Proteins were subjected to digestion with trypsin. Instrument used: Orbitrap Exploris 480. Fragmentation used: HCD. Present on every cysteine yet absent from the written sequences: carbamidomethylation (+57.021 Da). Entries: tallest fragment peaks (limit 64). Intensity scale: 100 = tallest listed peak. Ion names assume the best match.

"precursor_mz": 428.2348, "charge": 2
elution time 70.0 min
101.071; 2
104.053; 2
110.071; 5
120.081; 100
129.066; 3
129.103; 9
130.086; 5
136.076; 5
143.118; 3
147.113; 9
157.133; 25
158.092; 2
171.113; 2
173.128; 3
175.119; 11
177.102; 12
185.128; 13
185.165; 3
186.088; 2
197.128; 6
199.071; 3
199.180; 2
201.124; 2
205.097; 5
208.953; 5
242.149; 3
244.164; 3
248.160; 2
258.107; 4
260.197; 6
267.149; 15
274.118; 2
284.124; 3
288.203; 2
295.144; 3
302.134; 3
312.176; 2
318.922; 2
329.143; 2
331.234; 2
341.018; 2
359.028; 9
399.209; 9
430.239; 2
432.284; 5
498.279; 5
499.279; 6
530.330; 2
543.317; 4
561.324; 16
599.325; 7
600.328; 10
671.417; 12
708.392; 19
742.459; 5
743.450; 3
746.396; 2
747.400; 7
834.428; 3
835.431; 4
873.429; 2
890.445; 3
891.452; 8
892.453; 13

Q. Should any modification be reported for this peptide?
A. No, nothing to report.

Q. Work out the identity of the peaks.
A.
| m/z | ion |
|---|---|
| 147.11 | y1 +K |
| 260.20 | y2 +L |
| 331.23 | y3 +A |
| 432.28 | y4 +T |
| 561.32 | y5 +E |
| 708.39 | y6 +F |
| 295.14 | b2 +FF |
| 129.10 | y1-H2O |
| 130.09 | y1-NH3 |
| 543.32 | y5-H2O |
| 267.15 | a2 |
| 284.12 | internal ETA-H2O |
| 302.13 | internal ETA |
| 120.08 | F immonium |

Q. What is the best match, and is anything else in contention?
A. {"FFETALK": "99%"}
Likely interfering peptide: LAGFGSFTVSHR, 3+, precursor 426.89. Ions: y1 175.12, b2 185.13, b3 242.15, y2 312.18, y3 399.21, y4 498.28, y5 599.33, y6 746.40, y8 890.45